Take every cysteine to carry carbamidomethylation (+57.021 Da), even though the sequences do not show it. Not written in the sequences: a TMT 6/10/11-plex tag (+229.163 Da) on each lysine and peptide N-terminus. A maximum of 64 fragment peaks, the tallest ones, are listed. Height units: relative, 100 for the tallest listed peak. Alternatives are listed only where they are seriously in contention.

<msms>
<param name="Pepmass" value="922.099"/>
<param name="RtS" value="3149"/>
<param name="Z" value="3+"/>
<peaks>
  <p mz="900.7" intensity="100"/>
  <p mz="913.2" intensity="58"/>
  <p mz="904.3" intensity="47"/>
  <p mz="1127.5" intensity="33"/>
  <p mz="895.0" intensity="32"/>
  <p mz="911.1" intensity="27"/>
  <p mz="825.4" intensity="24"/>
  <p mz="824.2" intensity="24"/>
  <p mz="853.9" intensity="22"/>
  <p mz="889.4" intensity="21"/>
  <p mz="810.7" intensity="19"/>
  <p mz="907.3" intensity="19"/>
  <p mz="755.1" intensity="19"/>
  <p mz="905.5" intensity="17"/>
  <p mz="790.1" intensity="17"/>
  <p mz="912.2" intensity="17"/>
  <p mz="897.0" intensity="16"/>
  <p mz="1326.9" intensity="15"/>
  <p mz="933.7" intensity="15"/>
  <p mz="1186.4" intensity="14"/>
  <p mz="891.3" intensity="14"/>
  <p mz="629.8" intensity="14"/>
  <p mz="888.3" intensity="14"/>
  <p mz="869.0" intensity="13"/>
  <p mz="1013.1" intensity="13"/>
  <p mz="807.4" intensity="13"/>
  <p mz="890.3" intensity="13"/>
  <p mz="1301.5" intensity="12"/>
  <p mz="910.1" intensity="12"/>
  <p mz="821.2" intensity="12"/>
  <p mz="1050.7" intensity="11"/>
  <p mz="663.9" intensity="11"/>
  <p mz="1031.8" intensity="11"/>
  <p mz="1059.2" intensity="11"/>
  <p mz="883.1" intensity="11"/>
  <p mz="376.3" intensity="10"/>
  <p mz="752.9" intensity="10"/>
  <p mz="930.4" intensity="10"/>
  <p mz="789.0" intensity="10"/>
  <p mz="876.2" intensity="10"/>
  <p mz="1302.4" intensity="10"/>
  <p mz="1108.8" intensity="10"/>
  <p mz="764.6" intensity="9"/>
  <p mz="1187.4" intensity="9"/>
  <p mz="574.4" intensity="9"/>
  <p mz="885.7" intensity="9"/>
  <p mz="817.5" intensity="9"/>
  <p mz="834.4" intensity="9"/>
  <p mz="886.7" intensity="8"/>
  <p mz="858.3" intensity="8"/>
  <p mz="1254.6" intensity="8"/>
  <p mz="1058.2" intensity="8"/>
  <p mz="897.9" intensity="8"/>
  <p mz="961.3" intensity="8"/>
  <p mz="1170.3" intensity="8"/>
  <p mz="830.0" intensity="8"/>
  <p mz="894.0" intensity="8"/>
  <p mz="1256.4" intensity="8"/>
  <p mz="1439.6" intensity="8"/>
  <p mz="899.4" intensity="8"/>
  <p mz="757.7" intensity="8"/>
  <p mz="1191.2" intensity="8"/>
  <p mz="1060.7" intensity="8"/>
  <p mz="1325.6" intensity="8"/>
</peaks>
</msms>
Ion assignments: 824.2 = y8+; 911.1 = y9+ +S; 1058.2 = y10+ +F; 1186.4 = y11+ +Q; 1301.5 = y12+ +D; 755.1 = y14++ +AH; 1050.7 = y19++; 1254.6 = b9+; 1325.6 = b10+ +A; 961.3 = b15-H2O++; 1170.3 = b19-H2O++; 1187.4 = y11+ iso1; 1302.4 = y12+ iso1
Assignment: AM(+15.99)TDTFTLQAHDQFSPFSSSSGR selected as M+1
Confidence: low
Other candidates: AM(+15.99)TDTFTLQAHDQ(+0.98)FSPFSSSSGR - very low; AM(+15.99)TDTFTLQ(+0.98)AHDQFSPFSSSSGR - very low

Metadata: Sample from Homo sapiens. The study maps proteins near the angiotensin II type 1 receptor (AT1R) after stimulation with six ligands of different bias (full agonist, partial agonist, G protein-biased and beta-arrestin-biased agonists) at 90 s, 10 min and 60 min, using APEX peroxidase proximity labeling in receptor-overexpressing cells. Biotinylated proteins were enriched and quantified by multiplexed TMT proteomics, with four independent experiments per time point. Sample details: material: cells (streptavidin-enriched proximity-labeled proteins); genotype: doxycycline-inducible AT1R-APEX overexpression; extract: biotin-streptavidin enrichment; method: TMT multiplexed labeling, Orbitrap. The protease used was trypsin. Frag. method: CID. Fragment masses are of low resolution, good to about 0.5 m/z.